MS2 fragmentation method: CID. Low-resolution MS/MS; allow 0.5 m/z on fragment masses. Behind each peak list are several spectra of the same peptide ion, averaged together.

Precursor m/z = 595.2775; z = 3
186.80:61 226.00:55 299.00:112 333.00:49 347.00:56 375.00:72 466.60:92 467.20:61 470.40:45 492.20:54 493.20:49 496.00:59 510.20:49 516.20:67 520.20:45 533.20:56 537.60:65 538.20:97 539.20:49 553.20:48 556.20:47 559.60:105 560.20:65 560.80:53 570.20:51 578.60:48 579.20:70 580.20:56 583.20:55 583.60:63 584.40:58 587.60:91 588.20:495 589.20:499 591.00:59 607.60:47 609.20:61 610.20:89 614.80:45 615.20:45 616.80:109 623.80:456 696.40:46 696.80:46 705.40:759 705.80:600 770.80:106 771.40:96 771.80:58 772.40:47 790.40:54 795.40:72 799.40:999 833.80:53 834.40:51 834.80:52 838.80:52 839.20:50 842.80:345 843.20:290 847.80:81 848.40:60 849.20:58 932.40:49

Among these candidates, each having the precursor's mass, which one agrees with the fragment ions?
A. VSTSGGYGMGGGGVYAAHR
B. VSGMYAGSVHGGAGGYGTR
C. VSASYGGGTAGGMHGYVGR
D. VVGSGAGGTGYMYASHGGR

B, peptide VSGMYAGSVHGGAGGYGTR. How many b and y ions match? 6 for A, 20 for B, 7 for C and 2 for D.

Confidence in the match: 0.99
Fragment assignments: 333.00 [y_3] | 375.00 [b_4] | 466.60 [y_10++] | 516.20 [y_11++] | 520.20 [b_5-H2O] | 538.20 [b_5] | 553.20 [y_5] | 559.60 [y_12++] | 587.60 [b_13++] | 589.20 [p-H2O+++] | 609.20 [b_6] | 610.20 [y_6] | 623.80 [y_14++] | 705.40 [y_15++] | 770.80 [y_16++] | 795.40 [y_9] | 799.40 [y_17++] | 842.80 [y_18++] | 932.40 [y_10]